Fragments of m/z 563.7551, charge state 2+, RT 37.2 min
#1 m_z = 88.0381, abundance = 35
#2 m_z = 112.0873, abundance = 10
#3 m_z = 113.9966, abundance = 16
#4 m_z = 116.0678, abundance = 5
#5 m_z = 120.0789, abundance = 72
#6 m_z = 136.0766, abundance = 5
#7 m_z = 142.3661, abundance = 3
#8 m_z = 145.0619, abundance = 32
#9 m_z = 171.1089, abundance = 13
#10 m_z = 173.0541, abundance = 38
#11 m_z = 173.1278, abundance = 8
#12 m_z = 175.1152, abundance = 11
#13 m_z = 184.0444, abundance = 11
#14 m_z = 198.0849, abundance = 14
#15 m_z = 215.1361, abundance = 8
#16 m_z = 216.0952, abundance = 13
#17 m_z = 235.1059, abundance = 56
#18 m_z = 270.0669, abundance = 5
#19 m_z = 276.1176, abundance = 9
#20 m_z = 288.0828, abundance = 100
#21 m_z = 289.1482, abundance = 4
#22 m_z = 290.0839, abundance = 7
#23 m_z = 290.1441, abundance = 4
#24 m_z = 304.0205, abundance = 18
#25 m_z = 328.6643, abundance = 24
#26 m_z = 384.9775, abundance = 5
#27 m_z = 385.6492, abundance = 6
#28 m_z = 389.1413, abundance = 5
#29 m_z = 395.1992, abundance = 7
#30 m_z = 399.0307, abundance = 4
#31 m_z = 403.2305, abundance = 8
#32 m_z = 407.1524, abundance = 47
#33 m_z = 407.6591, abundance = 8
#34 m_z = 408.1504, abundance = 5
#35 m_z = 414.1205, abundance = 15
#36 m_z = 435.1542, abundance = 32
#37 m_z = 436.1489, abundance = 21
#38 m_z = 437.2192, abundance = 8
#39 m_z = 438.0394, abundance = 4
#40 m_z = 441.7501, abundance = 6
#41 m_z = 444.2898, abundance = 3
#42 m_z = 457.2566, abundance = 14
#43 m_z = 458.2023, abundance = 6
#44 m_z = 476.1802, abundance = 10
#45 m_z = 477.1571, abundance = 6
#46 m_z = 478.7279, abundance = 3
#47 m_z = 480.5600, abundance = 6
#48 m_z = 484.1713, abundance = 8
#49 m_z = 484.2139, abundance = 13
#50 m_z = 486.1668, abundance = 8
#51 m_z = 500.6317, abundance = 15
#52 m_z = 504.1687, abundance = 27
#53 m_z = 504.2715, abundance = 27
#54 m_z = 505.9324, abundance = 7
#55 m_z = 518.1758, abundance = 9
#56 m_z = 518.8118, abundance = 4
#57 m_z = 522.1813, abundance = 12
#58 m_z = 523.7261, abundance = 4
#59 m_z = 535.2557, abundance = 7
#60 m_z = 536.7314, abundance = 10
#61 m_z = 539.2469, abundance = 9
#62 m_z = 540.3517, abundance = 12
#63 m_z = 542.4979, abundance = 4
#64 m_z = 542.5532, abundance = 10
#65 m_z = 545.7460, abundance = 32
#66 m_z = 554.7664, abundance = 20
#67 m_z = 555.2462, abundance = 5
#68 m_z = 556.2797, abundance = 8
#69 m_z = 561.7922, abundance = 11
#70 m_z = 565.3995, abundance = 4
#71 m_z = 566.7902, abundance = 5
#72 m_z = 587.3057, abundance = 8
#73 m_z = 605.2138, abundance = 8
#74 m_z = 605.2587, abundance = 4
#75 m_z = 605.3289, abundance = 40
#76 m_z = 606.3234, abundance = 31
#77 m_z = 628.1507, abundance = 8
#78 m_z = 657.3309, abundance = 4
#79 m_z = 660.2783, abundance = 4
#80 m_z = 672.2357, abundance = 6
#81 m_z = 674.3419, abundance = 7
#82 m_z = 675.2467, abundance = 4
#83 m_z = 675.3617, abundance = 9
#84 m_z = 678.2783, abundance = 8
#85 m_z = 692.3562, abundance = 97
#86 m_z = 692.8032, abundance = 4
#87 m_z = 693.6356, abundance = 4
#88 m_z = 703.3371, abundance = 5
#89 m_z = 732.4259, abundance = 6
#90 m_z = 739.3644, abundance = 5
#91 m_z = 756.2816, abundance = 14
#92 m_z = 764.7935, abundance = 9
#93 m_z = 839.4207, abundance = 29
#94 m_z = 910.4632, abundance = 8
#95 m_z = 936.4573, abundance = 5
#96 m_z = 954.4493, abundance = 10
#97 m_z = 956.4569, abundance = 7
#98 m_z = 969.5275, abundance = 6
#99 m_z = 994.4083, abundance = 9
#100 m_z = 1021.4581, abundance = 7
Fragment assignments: 88.0381 a(1)+ | 112.0873 immonium R-NH3 | 120.0789 immonium F | 145.0619 a(2)+ | 173.0541 b(2)+ | 215.1361 internal-TL | 235.1059 internal-FS | 270.0669 b(3)-H2O+ | 288.0828 b(3)+ | 290.1441 y(2)+ | 403.2305 y(3)+ | 407.1524 a(4)+ | 435.1542 b(4)+ | 504.1687 b(5)-H2O+ | 504.2715 y(4)+ | 522.1813 b(5)+ | 555.2462 parent-NH3++ | 587.3057 y(5)-H2O+ | 605.2138 b(6)-H2O+ | 605.3289 y(5)+ | 674.3419 y(6)-H2O+ | 692.3562 y(6)+ | 839.4207 y(7)+ | 936.4573 y(8)-H2O+ | 954.4493 y(8)+
Assignment: DGDFSTTLDR (prob. 99%)
Modifications: none | Formula: C46H71N13O20 | Error: +1.6 ppm | Explained intensity: 52% | Backbone bonds with an ion: 7 of 9 | Precursor neutral mass: 1125.496 Da

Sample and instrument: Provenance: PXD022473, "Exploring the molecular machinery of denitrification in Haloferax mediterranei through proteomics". The sample is from Haloferax mediterranei ATCC 33500. Membrane pellet solubilised with Triton X-100, enriched by DEAE-Sepharose then Q-Sepharose; TCA precipitation, reduction, alkylation, trypsin in-solution digestion, C18 desalting; Agilent 1290 LC with AdvanceBio peptide mapping column, 6550 QTOF, positive ESI, Auto MS/MS top 20. The digestion used trypsin. The technique used to fragment the peptides was CID.